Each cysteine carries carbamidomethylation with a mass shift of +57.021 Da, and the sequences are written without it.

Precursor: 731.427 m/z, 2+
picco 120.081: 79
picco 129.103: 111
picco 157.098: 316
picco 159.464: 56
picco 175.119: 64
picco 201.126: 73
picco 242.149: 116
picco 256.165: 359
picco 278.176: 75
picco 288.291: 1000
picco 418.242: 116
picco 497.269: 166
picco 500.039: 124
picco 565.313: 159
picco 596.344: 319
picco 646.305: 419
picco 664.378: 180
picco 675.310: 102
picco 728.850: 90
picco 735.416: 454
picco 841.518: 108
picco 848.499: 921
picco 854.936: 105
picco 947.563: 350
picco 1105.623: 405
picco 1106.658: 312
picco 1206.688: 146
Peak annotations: {"120.081": "imm. F", "129.103": "a1", "157.098": "b1", "175.119": "y1", "256.165": "b2", "418.242": "y4", "497.269": "b5-H2O", "565.313": "y5", "596.344": "b6-H2O", "664.378": "y6", "735.416": "y7", "848.499": "y8", "947.563": "y9", "1105.623": "y11", "1206.688": "y12"}
Plausible peptides:
- (carb)-LVTGTVLAVFGSVR	99%
Molecular formula: C66H112N18O19 | Monoisotopic mass: 1460.8351 Da | Share of listed intensity explained: 62% | Cleavages seen: 10 of 13 | From protein: DNA polymerase delta subunit 2 (POLD2, P49005) | Position in protein: 153-166

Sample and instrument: Organism of origin: Homo sapiens. The sample: run type: fraction series; strain: HEK293; material: cells; dose: 250 µg peptide; fraction: 06. The enzyme used for digestion was trypsin. Method used for fragmentation: HCD.